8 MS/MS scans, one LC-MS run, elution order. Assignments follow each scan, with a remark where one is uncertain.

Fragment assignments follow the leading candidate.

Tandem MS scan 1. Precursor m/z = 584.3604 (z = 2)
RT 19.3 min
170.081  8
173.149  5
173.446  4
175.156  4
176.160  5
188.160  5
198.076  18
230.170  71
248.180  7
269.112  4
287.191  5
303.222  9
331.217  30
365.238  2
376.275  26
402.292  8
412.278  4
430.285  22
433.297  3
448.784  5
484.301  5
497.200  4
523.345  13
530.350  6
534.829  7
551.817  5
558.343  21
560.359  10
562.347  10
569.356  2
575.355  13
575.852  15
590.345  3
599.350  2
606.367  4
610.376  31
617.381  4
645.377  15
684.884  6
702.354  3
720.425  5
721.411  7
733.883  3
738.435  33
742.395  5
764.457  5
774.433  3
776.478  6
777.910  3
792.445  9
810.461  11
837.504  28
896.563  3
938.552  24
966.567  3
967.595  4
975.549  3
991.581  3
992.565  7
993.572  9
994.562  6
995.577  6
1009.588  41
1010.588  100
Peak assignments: no ion series assigned
Best hit: not identified
Neutral mass: 1166.706 Da

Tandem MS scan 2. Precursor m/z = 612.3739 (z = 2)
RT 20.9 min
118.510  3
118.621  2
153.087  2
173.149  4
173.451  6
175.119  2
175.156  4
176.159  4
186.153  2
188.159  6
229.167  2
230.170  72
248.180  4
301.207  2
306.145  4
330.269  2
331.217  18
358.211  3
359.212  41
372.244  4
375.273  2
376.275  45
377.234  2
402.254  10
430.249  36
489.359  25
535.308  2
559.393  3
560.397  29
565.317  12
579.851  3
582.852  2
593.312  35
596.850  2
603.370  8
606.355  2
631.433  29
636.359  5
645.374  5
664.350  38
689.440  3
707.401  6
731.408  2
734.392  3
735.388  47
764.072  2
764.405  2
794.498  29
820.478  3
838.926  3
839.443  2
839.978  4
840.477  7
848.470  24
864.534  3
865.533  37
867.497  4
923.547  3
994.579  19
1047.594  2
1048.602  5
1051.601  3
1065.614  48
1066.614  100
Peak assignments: 376.28 is y1, 489.36 is y2, 560.40 is y3, 631.43 is y4, 794.50 is y5, 865.53 is y6, 359.21 is b1, 430.25 is b2, 593.31 is b3, 664.35 is b4, 735.39 is b5, 848.47 is b6, 331.22 is a1, 402.25 is a2, 565.32 is a3, 636.36 is a4, 820.48 is a6, 603.37 is precursor-H2O²⁺, 306.15 is internal AYA, 230.17 is whole tag
Best hit: [+229.1629]-EAYAALK[+229.1629]
Probability: 90%
Chemical formula: C51[13C]8H96N10[15N]2O15 | Neutral mass: 1222.733 Da | Order not shown by the fragments: none

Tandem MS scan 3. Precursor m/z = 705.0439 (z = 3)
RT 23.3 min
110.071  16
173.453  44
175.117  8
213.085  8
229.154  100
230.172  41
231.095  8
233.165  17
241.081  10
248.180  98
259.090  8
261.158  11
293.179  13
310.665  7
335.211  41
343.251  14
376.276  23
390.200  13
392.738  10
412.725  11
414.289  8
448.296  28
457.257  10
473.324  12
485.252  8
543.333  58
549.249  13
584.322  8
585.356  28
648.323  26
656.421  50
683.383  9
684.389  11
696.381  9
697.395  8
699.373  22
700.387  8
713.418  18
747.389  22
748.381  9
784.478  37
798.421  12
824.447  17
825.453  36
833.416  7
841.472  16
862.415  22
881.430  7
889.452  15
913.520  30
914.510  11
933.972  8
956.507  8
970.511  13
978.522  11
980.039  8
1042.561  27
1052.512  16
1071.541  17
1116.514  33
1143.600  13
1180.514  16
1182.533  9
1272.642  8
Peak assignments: no ion series assigned
Best hit: unidentified
Neutral mass: 2112.110 Da

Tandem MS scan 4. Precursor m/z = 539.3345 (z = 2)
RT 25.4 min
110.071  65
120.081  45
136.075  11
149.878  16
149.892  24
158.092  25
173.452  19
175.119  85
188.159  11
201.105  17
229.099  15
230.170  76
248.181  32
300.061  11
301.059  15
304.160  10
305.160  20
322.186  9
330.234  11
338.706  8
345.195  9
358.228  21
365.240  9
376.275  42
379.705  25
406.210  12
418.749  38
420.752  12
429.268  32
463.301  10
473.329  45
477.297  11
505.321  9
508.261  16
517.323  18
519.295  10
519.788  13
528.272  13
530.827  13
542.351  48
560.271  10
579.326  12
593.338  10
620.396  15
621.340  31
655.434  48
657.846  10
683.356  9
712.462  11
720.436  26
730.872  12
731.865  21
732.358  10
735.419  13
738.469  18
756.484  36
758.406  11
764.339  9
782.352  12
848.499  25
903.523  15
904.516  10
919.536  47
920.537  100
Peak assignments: 175.12 is y1, 322.19 is y2, 720.44 is y6, 358.23 is b1, 429.27 is b2, 542.35 is b3, 655.43 is b4, 756.48 is b5, 158.09 is y1-NH3, 305.16 is y2-NH3, 406.21 is y3-NH3, 519.30 is y4-NH3, 738.47 is b5-H2O, 330.23 is a1, 530.83 is precursor-NH3²⁺, 120.08 is F immonium, 230.17 is whole tag
Best hit: [+229.1629]-QALLTFR
Probability: 70%
Runners-up: [+229.1629]-QALTIFR - 10%
Neutral mass: 1076.654 Da

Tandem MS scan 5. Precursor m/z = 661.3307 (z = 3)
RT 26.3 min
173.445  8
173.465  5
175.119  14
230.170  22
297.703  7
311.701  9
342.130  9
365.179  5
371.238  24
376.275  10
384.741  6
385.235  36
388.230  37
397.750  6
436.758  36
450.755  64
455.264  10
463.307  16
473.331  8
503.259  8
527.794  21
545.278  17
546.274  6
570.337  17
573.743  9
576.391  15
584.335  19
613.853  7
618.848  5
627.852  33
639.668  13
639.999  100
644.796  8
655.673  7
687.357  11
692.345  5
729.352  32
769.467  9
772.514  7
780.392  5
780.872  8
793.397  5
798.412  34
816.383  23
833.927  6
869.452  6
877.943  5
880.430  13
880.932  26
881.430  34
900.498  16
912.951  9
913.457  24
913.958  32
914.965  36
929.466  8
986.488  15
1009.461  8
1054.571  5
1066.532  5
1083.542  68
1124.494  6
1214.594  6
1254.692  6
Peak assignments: no ion series assigned
Best hit: none found
Neutral mass: 1980.970 Da

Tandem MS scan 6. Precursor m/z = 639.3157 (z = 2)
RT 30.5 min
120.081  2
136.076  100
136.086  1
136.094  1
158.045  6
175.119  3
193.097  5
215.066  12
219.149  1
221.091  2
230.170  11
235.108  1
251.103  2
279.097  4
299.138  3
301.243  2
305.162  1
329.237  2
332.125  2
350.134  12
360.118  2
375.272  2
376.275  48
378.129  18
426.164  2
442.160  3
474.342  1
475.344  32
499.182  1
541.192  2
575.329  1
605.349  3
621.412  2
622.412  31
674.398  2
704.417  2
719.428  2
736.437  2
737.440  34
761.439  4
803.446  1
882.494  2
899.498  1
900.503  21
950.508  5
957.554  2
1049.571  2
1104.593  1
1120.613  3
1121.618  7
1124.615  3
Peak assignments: no ion series assigned
Best hit: no confident match
Neutral mass: 1276.617 Da
Several fragments fit a peptide of similar m/z: [+229.1629]-VFEVGPVFR (2+, m/z 639.87): 175.12 is y1, 575.33 is y5, 605.35 is b3, 674.40 is y6, 704.42 is b4, 761.44 is b5, 803.45 is y7, 950.51 is y8

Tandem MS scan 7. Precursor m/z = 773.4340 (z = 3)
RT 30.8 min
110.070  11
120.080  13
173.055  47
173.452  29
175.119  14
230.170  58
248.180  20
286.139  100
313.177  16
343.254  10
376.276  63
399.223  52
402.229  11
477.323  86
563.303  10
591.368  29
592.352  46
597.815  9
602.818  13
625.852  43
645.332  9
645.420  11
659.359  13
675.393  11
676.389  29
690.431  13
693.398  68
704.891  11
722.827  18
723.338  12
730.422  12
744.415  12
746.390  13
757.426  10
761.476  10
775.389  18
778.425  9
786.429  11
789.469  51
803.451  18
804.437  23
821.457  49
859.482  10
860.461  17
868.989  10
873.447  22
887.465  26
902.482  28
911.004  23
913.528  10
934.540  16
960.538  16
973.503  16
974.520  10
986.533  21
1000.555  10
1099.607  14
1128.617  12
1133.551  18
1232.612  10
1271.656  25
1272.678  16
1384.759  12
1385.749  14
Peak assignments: no ion series assigned
Best hit: no peptide assigned
Neutral mass: 2317.280 Da

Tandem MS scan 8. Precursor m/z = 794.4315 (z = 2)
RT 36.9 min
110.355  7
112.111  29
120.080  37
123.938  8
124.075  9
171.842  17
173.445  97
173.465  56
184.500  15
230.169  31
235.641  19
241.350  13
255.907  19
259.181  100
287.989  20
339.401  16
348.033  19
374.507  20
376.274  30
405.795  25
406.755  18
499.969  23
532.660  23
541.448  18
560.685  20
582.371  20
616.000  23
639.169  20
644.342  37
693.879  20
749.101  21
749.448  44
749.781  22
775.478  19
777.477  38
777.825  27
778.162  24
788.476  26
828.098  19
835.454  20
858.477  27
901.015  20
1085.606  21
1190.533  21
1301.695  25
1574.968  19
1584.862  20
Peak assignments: no ion series assigned
Best hit: unidentified
Neutral mass: 1586.848 Da

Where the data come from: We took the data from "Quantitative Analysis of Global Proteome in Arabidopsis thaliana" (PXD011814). The sample comes from Arabidopsis thaliana. Quantitative proteomics of Arabidopsis thaliana seedlings comparing the gr1 mutant with wild type. Samples were TMT 6-plex labelled, pooled and fractionated by high pH reverse-phase HPLC, so each run is one fraction of the mixed sample. Conditions of this sample: material: seedling. The protease used was trypsin. Instrument: Q Exactive, HCD.